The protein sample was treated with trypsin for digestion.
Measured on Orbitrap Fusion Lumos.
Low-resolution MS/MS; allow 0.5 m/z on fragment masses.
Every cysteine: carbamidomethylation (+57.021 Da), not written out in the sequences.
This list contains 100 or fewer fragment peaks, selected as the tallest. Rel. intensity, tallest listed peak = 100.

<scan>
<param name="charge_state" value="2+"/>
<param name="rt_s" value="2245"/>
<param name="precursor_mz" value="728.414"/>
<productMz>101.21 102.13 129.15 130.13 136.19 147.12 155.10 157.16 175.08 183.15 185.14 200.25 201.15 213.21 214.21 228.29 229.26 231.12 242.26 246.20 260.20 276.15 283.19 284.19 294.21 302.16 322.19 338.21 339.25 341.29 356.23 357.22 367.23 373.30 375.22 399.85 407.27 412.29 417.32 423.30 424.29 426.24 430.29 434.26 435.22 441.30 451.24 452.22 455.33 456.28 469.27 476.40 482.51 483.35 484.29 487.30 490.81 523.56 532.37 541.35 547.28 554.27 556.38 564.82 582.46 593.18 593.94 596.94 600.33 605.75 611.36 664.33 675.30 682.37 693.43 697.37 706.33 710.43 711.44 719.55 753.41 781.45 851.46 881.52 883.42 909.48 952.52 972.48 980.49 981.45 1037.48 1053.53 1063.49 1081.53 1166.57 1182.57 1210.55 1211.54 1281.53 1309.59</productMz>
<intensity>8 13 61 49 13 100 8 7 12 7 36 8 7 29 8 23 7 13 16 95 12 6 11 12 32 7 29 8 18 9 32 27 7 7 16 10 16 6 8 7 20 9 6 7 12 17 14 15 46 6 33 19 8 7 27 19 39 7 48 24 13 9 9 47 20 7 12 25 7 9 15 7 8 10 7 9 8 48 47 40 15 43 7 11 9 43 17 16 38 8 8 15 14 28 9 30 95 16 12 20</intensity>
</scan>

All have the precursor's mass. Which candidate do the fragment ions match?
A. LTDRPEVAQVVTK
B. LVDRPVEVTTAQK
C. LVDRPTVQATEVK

The answer is C, LVDRPTVQATEVK.

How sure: confident, 99%
Identified fragments:
- y1, 147.12
- y2, 246.20
- y3, 375.22
- y4, 476.40
- y5, 547.28
- y6, 675.30
- y6++, 338.21
- y9, 972.48
- y10++, 564.82
- b2, 213.21
- b4, 484.29
- b6, 682.37
- b7, 781.45
- b8, 909.48
- b8++, 455.33
- b9, 980.49
- b9++, 490.81
- b10, 1081.53
- b11, 1210.55
- b12, 1309.59
- y1-H2O, 129.15
- b6-H2O, 664.33
- b10-H2O, 1063.49
- a2, 185.14
- a7, 753.41
- a8, 881.52
- a9, 952.52
- p-H2O++, 719.55
- b9 isotope, 981.45
- b11 isotope, 1211.54